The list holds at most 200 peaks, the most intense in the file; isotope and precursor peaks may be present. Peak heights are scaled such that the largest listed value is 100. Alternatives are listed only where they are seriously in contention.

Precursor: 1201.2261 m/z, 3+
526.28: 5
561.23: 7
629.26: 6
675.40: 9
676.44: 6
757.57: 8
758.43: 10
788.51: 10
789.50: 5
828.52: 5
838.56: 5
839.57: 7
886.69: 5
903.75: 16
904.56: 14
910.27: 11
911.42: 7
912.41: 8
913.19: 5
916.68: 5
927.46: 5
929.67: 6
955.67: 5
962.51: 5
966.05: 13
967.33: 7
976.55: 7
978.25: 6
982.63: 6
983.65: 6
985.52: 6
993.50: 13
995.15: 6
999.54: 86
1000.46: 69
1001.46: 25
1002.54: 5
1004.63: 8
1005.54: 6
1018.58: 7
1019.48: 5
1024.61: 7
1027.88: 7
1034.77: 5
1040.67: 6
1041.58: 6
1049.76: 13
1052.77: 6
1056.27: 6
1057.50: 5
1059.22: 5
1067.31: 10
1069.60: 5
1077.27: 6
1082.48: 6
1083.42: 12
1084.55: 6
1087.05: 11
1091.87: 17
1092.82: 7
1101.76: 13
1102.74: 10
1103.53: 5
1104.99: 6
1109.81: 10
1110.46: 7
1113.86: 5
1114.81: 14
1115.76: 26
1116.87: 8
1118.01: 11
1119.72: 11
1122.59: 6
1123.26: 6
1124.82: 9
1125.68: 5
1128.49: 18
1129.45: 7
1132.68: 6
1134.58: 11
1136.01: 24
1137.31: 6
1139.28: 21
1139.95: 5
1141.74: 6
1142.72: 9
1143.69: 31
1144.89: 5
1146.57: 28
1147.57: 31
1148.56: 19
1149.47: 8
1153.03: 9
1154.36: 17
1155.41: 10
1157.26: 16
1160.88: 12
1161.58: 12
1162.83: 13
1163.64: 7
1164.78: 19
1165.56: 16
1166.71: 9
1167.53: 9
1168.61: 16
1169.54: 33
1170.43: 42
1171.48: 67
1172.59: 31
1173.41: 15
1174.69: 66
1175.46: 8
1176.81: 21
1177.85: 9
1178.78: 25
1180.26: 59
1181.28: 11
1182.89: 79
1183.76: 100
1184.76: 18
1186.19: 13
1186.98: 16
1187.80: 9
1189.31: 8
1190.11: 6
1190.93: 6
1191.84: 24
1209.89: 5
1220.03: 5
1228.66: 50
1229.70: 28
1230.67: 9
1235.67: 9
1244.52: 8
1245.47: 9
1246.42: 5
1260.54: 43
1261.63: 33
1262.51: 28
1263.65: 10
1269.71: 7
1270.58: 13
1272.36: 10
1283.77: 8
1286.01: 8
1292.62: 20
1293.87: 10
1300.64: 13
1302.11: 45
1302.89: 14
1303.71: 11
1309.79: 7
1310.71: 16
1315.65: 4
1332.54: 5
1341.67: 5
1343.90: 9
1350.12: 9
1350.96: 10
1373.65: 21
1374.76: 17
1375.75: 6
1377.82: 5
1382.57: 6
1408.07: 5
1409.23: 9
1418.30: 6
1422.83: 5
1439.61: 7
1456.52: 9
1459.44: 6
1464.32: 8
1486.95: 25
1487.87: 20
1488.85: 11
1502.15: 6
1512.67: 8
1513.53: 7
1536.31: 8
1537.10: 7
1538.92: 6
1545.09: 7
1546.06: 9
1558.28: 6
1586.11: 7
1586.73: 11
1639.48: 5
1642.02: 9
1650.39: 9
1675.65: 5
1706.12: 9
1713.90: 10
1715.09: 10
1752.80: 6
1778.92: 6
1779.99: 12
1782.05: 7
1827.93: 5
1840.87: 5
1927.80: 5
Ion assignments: 561.23 is y4, 629.26 is b6, 675.40 is y5, 788.51 is y6, 789.50 is y6 M+1, 912.41 is b16(2+), 999.54 is y8, 1000.46 is y8 M+1, 1146.57 is y9, 1147.57 is b10, 1148.56 is b10 M+1, 1170.43 is y19(2+), 1171.48 is b20(2+), 1260.54 is y10, 1261.63 is y10 M+1, 1302.11 is b22(2+), 1350.96 is b23(2+), 1373.65 is y11, 1374.76 is y11 M+1, 1464.32 is b25(2+), 1650.39 is b28(2+), 1778.92 is y14
Match: ADAQQN[Deamidated]KFN[Deamidated]KDQQSAFYEILNM[Oxidation]PNLNEEQR
Certainty: very low
Not ruled out: ADAQ[Deamidated]QN[Deamidated]KFNKDQQSAFYEILNM[Oxidation]PNLNEEQR (very low); ADAQQ[Deamidated]N[Deamidated]KFNKDQQSAFYEILNM[Oxidation]PNLNEEQR (very low); ADAQ[Deamidated]QNKFN[Deamidated]KDQQSAFYEILNM[Oxidation]PNLNEEQR (very low)
The doubt is over which residue is modified.

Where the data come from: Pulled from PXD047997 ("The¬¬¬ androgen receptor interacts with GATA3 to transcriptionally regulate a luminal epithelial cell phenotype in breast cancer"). The material is from Homo sapiens. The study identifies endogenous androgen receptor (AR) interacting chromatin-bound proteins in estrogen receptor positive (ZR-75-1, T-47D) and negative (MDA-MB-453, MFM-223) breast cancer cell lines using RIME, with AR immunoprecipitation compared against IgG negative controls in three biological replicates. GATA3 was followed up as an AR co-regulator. Conditions of this sample: material: breast cancer cell line chromatin; extract: chromatin immunoprecipitation (RIME). Protease for the digest: trypsin. Fragmentation by CID; spectra measured on LTQ Orbitrap Velos. Fragment masses are of low resolution, good to about 0.5 m/z.